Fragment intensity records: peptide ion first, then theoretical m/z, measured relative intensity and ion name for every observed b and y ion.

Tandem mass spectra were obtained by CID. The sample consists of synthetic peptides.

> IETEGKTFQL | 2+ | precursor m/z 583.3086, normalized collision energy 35
243.134(0.42) (b2)
260.160(0.07) (y2)
344.182(0.12) (b3)
407.229(0.05) (y3)
411.721(0.02) (y7^2)
453.732(0.05) (b8^2)
462.245(0.22) (y8^2)
473.224(0.14) (b4)
508.277(0.41) (y4)
517.761(0.70) (b9^2)
526.767(0.09) (y9^2)
530.246(0.07) (b5)
636.372(0.05) (y5)
658.341(0.30) (b6)
693.393(0.25) (y6)
759.388(0.06) (b7)
822.436(0.15) (y7)
906.457(0.27) (b8)
923.483(1.00) (y8)
1034.515(0.10) (b9)
1052.526(0.03) (y9)

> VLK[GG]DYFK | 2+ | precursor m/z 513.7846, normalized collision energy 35
213.160(0.12) (b2)
294.181(0.04) (y2)
407.708(0.10) (y5^2)
455.298(0.13) (b3)
457.245(0.33) (y3)
464.250(0.26) (y6^2)
570.325(0.07) (b4)
572.271(0.19) (y4)
733.388(0.04) (b5)
814.409(1.00) (y5)
880.456(0.11) (b6)
927.493(0.08) (y6)

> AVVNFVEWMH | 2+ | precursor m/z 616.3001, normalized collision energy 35
270.181(0.08) (b3)
287.117(0.06) (y2)
384.224(0.06) (b4)
424.692(0.01) (y6^2)
473.197(0.40) (y3)
481.713(0.05) (y7^2)
531.293(1.00) (b5)
580.781(0.09) (y9^2)
602.239(0.43) (y4)
630.361(0.10) (b6)
701.308(0.67) (y5)
759.404(0.16) (b7)
848.376(0.33) (y6)
945.483(0.07) (b8)
962.419(0.53) (y7)
1061.487(0.34) (y8)
1076.523(0.06) (b9)

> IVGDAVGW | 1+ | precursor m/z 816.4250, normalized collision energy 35
262.119(0.02) (y2)
361.187(0.04) (y3)
385.208(0.13) (b4)
432.224(0.04) (y4)
456.245(0.36) (b5)
547.251(0.02) (y5)
555.314(1.00) (b6)
604.273(0.25) (y6)
612.335(0.58) (b7)
703.341(0.04) (y7)